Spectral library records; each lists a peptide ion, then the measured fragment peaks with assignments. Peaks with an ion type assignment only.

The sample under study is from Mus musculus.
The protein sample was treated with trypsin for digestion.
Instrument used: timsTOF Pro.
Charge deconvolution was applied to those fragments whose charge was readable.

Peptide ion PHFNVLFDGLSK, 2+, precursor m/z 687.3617
207.124 16 a(2)
234.144 14 y(2)
235.119 70 b(2)
382.185 26 b(3)
404.249 50 y(4)
519.274 37 y(5)
567.305 22 a(5)
595.295 53 b(5)
666.346 43 y(6)
708.381 54 b(6)
779.427 67 y(7)
855.446 13 b(7)
878.496 34 y(8)
970.472 30 b(8)
992.539 92 y(9)
1027.498 45 b(9)
1121.597 10 y(10)-H2O
1139.604 201 y(10)
1276.665 303 y(11)
1373.718 999 prec
Confidence: 99%